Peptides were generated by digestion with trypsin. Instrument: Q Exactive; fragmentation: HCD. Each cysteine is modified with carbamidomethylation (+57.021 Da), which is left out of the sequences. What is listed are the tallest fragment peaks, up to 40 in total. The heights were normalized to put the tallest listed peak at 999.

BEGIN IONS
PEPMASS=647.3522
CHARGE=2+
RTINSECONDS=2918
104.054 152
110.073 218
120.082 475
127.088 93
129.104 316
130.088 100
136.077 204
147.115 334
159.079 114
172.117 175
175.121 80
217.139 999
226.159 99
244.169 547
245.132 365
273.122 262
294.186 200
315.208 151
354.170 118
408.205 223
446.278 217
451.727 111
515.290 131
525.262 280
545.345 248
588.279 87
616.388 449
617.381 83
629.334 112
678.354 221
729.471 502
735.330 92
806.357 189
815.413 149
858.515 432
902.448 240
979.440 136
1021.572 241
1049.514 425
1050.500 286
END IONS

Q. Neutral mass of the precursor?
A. Subtract 1.00728 from the m/z and multiply the result by 2: 1292.690 Da.

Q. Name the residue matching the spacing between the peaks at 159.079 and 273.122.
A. The gap comes to 114.043. The residue that fits is asparagine (N), residue mass 114.043.

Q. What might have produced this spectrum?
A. TGNYELAVALSR 99%

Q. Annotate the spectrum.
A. 136.077 is Imm-Y | 159.079 is b2 | 175.121 is y1 | 273.122 is b3 | 446.278 is y4 | 545.345 is y5 | 616.388 is y6 | 729.471 is y7 | 858.515 is y8 | 1021.572 is y9

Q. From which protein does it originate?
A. Dolichyl-diphosphooligosaccharide--protein glycosyltransferase 48 kDa subunit (DDOST, P39656), residues 286 to 297.

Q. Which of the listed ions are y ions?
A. y1, y4, y5, y6, y7, y8 and y9.